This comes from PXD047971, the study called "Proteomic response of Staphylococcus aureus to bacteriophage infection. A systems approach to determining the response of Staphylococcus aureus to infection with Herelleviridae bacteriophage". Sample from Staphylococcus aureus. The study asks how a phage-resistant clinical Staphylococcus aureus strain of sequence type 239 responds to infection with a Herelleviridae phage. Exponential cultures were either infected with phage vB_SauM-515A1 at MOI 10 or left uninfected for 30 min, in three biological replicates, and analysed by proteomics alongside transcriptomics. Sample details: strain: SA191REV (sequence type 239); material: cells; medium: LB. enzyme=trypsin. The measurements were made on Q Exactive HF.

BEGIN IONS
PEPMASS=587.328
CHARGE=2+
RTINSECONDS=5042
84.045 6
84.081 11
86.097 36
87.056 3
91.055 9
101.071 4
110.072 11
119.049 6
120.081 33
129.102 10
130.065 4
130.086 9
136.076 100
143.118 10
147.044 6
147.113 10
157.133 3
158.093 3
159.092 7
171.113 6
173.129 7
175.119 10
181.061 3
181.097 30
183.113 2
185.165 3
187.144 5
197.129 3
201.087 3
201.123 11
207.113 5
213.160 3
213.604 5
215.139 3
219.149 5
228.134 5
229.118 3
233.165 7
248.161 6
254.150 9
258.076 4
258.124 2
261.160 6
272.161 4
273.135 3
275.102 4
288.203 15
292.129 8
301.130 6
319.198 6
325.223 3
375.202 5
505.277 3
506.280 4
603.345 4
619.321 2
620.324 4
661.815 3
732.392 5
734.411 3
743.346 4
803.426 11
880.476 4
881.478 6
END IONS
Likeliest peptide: GLTVAEVTDLR 0.99
Formula: C50H88N14O18
Calculated monoisotopic mass: 1172.6401 Da
Bond coverage: 7 of 10
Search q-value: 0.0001
Organism: Staphylococcus aureus
Annotation: {"Imm-E-H2O": 84.045, "Imm-L/I": 86.097, "a2": 143.118, "y1-NH3": 158.093, "b2": 171.113, "y1": 175.119, "b3-H2O": 254.150, "b3": 272.161, "y2": 288.203, "y5": 603.345, "y6": 732.392, "y7": 803.426}